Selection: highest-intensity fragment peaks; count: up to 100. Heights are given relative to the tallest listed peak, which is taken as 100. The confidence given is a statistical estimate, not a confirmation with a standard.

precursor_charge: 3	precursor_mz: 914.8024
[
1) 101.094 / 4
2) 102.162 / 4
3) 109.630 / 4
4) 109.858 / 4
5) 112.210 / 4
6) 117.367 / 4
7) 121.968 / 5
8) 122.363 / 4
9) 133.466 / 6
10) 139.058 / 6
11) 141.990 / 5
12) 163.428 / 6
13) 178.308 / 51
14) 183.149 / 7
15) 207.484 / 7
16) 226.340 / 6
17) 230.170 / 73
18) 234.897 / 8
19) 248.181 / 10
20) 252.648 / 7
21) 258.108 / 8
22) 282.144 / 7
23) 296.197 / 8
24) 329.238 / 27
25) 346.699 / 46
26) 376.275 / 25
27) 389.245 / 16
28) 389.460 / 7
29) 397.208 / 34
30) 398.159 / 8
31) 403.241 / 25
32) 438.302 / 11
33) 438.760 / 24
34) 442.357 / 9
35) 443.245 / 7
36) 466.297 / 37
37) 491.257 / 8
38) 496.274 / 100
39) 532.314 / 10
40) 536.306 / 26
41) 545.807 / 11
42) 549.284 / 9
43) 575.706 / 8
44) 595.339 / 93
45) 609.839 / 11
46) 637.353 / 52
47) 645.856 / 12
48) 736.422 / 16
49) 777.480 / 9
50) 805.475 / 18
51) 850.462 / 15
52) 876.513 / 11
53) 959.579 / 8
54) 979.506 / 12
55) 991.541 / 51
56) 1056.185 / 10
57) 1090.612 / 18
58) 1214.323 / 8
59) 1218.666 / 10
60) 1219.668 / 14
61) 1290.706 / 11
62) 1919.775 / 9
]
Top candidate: [TMT6plex]-VHEPLADVQAVC[Carbamidomethyl]SQENVTC[Carbamidomethyl]K[TMT6plex]
Assignment confidence: 99%
Modified residues: a TMT 6/10/11-plex tag on the N-terminus, carbamidomethylation on C12, carbamidomethylation on C19 and a TMT 6/10/11-plex tag on K20
Theoretical neutral mass: 2741.3882 Da
Explained intensity: 72%
Cleavages seen: 15 of 19
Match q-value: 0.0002
Measured neutral mass: 2741.385 Da
Peptide ends: one end was not made by the enzyme
Fragment ions:
230.170 → cleaved tag
258.108 → internal-QE
329.238 → b1
346.699 → b4++
376.275 → y1
397.208 → internal-PLAD
403.241 → b5++
438.302 → a2
438.760 → b6++
466.297 → b2
496.274 → b7++
536.306 → y2
545.807 → b8++
595.339 → b3
609.839 → b9++
637.353 → y3
736.422 → y4
777.480 → a5
805.475 → b5
850.462 → y5
876.513 → b6
979.506 → y6
991.541 → b7
1090.612 → b8
1218.666 → b9
1219.668 → b9 isotope

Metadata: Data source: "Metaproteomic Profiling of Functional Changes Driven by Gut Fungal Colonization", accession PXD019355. Source organism: Mus musculus. Digested with trypsin. Tandem mass spectra were obtained on Orbitrap Fusion Lumos by means of HCD fragmentation.